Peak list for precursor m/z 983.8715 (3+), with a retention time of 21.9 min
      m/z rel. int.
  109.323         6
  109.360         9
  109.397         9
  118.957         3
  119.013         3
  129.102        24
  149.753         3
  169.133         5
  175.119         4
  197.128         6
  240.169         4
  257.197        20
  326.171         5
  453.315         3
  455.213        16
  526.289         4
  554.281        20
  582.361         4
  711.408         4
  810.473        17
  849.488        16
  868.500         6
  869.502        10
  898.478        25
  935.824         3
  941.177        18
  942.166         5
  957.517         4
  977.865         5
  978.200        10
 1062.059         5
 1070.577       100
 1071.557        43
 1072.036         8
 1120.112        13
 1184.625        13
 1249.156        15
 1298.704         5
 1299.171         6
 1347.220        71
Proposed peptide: KKPVEEVPETDGSAIVSGTEAAVKPVRR
Estimated probability: 90%
Modified residues: none | Elemental formula: C127H217N37O43 | Cleavages seen: 10 of 27 | Protein: Transcription termination factor Rho (rho, B2UQ10) | Species: Akkermansia muciniphila | Observed mass: 2948.593 Da | Residues the ladder does not order: P8-E9, T10-D11, G12-R27
Peak labels:
129.102,b2²⁺
169.133,internal PV-CO
175.119,y1
197.128,internal PV
240.169,b2-NH3
257.197,b2
326.171,internal PVE
453.315,b4
455.213,internal PVEE
554.281,internal PVEEV
582.361,b5
711.408,b6
810.473,b7
849.488,y17²⁺
898.478,y18-NH3²⁺
941.177,y27³⁺
957.517,y19²⁺
977.865,prec-H2O³⁺
978.200,prec-NH3³⁺
1062.059,y21-NH3²⁺
1070.577,y21²⁺
1120.112,y22²⁺
1184.625,y23²⁺
1249.156,y24²⁺
1298.704,y25²⁺
1347.220,y26²⁺

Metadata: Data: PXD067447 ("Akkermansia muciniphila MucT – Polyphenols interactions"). The specimen is from Akkermansia muciniphila ATCC BAA-835. Recorded for this sample: strain: MucT (ATCC BAA-835); material: cells; medium: basal medium; treatment: vehicle control; time: 21 h. Proteins were cut into peptides with trypsin. Instrument: Orbitrap Exploris 480 (fragmentation by HCD).